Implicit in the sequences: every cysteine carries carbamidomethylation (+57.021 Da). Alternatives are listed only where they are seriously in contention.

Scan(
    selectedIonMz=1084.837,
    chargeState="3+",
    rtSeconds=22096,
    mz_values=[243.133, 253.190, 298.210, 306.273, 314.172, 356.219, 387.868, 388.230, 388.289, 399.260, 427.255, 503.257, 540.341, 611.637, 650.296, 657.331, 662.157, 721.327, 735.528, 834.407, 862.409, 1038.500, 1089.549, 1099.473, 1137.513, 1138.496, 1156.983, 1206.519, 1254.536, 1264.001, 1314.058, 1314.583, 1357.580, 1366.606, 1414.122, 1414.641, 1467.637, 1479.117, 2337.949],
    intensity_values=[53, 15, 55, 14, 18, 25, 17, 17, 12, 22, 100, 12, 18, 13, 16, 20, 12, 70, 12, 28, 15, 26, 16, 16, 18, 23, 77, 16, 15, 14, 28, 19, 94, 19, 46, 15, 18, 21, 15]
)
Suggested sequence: ALIELSTNVDDENDASVTEVTEEDCDKIK (90%)
Modifications: only the fixed ones; Theoretical neutral mass: 3251.4875 Da; Matched intensity: 28%; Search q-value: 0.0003; Neutral mass: 3251.489 Da
Assigned peaks:
- 427.255: b4
- 298.210: b3
- 356.219: LIE internal
- 399.260: a4
- 540.341: b5
- 1137.513: y9
- 862.409: y15^2
- 1414.641: b13
- 1254.536: y22-NH3^2
- 388.289: y3

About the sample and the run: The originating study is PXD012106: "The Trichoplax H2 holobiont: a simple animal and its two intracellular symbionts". This one is from Trichoplax sp. H2. Digested with trypsin. Fragmentation: HCD; instrument: Q Exactive.